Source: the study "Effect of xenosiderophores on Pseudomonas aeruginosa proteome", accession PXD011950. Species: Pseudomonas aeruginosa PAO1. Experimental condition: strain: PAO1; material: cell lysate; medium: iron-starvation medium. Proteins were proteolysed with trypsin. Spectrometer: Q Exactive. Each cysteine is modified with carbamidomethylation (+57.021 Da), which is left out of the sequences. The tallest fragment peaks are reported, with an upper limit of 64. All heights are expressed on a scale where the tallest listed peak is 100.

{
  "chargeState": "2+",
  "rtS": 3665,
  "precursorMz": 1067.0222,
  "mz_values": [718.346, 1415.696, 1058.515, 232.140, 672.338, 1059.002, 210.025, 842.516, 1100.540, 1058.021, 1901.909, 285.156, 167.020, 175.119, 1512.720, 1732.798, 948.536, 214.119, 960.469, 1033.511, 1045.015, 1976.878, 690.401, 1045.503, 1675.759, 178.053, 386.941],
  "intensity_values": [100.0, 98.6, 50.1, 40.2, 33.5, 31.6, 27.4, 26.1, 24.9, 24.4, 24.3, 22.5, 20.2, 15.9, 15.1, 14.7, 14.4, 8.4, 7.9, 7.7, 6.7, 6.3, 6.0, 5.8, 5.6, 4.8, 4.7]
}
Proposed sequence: VNAVGYGESRPVADNATAEGR
ID confidence: 0.90
Calculated mass: 2132.0247 Da
Matched intensity: 76%
Bond coverage: 7 of 20
Protein: Outer membrane porin F (oprF, P13794)
Protein positions: 315-335
Protein's organism: Pseudomonas aeruginosa
Precursor neutral mass: 2132.030 Da
Residues whose order the peaks leave open: V1-N2, V4-E8, S9-R10, P11-D14, N15-E19
Peak assignments:
| m/z | ion |
|---|---|
| 175.119 | y1+ |
| 214.119 | b2+ |
| 232.140 | y2+ |
| 285.156 | b3+ |
| 672.338 | y13++ |
| 718.346 | y7+ |
| 960.469 | y19++ |
| 1033.511 | b10+ |
| 1058.021 | p-H2O++ |
| 1058.515 | p-NH3++ |
| 1100.540 | y11+ |
| 1415.696 | b14+ |
| 1512.720 | b15-NH3+ |
| 1675.759 | y16-NH3+ |
| 1732.798 | y17-NH3+ |
| 1901.909 | b19+ |